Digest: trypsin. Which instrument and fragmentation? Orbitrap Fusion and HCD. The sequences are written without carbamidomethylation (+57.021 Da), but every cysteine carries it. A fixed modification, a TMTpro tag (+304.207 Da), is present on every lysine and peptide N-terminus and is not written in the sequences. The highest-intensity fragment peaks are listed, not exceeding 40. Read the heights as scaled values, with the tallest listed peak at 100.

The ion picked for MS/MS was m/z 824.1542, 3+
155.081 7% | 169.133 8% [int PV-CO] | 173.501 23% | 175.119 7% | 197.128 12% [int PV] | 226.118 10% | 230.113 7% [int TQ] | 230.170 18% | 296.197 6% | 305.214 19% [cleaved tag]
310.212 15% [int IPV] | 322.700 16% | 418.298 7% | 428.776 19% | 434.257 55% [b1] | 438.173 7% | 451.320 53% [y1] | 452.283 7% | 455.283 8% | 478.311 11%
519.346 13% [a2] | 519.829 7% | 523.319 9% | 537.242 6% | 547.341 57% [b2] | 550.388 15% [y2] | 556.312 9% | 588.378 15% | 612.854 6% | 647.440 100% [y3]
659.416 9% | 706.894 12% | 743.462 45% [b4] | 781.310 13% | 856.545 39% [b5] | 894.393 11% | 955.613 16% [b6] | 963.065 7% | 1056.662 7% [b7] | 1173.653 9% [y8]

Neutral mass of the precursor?
First m/z − 1.00728, then × 3: 2469.441 Da.

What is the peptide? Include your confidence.
1) EIPVLVTQISSTNHPVK (prob. 99%)

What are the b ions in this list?
b1, b2, b4, b5, b6 and b7.

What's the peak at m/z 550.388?
m/z 550.388 represents y2, namely the last 2 residues (VK), charge 1+.

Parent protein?
Plexin domain containing 2 (Plxdc2, A0ABK0LUU7), residues 273 to 289.